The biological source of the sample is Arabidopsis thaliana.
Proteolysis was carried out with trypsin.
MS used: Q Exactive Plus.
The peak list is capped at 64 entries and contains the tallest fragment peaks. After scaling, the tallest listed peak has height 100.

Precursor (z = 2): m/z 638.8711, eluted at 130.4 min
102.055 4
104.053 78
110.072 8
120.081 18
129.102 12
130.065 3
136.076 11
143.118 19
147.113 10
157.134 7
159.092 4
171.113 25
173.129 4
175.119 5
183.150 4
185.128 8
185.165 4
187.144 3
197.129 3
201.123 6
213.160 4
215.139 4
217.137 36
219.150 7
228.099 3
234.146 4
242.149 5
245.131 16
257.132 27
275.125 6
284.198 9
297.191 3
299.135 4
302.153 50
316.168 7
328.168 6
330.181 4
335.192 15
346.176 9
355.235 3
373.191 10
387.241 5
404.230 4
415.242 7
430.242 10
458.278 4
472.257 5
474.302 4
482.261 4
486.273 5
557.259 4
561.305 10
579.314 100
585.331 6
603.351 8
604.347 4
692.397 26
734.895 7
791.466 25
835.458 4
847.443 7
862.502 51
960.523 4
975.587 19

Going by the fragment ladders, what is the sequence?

Precursor at m/z 638.8711 and 2+, hence neutral mass 1275.728 Da.

In the y series, reading runs from the C-terminus and begins at water plus a proton (19.018):
y1 147.113: +128.095 = K
y2 234.146: +87.033 = S
y3 335.192: +101.046 = T
y4 482.261: +147.069 = F
y5 579.314: +97.053 = P
y6 692.397: +113.083 = L/I
y7 791.466: +99.069 = V
y8 862.502: +71.036 = A
y9 975.587: +113.085 = L/I
Subtract the last y ion from the whole peptide (MH+): 301.15 = an unread stretch

Reading the b ions from the N-terminus, with a proton (1.007) as the start:
b2 171.113: +170.106 = possibly A + V, or G + L/I (order not shown)
b3 302.153: +131.040 = M
b4 415.242: +113.089 = L/I
b5 486.273: +71.031 = A

So far the sequence reads [gap 170.106]MLAVLPFTSK, with masses in place of the unread parts. I and L are not distinguished.

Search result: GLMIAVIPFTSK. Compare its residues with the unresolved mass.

The gap of 170.106 is GL, calculated 170.106.
Total: 1275.726 Da calculated, 1275.728 Da from the precursor.

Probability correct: 0.99
Annotated peaks: [(104.053, "immonium M"), (120.081, "immonium F"), (129.102, "y1-H2O"), (143.118, "a2"), (147.113, "y1"), (157.134, "IA-CO internal"), (171.113, "b2"), (185.128, "IA internal"), (185.165, "VI-CO internal"), (213.160, "VI internal"), (217.137, "LM-CO internal"), (234.146, "y2"), (245.131, "LM internal"), (284.198, "IAV internal"), (302.153, "b3"), (316.168, "MIA internal"), (328.168, "PFT-H2O internal"), (335.192, "y3"), (346.176, "PFT internal"), (387.241, "a4"), (415.242, "b4"), (458.278, "a5"), (482.261, "y4"), (486.273, "b5"), (561.305, "y5-H2O"), (579.314, "y5"), (692.397, "y6"), (791.466, "y7"), (862.502, "y8"), (975.587, "y9")]